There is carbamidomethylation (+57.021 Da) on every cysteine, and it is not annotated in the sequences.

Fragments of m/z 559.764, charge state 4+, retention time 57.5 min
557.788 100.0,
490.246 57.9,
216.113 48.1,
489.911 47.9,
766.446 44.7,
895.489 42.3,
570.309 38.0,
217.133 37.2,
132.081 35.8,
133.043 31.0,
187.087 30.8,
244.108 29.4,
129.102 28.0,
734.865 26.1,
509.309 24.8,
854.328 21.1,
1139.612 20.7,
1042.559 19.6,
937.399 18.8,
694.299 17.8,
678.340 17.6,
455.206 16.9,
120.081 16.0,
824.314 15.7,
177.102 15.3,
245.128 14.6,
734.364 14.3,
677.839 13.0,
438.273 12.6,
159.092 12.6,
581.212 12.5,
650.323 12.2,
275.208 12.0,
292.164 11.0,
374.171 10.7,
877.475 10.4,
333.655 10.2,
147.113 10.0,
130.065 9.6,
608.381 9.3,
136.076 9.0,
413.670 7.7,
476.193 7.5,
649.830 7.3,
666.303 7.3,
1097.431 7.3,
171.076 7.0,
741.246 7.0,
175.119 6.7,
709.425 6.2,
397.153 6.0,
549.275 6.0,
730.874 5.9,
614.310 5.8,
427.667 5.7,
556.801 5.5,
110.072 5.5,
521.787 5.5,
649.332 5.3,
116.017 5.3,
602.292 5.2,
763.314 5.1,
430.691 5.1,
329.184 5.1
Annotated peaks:
a2 216.11
y7 766.45
y8 895.49
y10 2+ 570.31
imm. C(cam) 133.04
b2 244.11
y1-H2O 129.10
y4 509.31
y10 1139.61
y9 1042.56
b8 937.40
imm. F 120.08
b7 824.31
y3 438.27
imm. W 159.09
y11 2+ 650.32
y2 275.21
int. PFE 374.17
y8-H2O 877.48
y1 147.11
y5 608.38
imm. Y 136.08
b9 1097.43
y6 709.43
imm. H 110.07
y9 2+ 521.79
int. GTVA 329.18
Rank 1: GWGPHCEICPFEGTVAYKK (secure, 99%)
Mods: only the fixed ones; Calculated mass: 2235.0241 Da; Protein's organism: Mus musculus; Precursor neutral mass: 2235.027 Da

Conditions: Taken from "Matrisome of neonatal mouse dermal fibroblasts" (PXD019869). Sampled organism(s): Mus musculus. Digestion: trypsin. MS/MS acquired on LTQ Orbitrap Velos.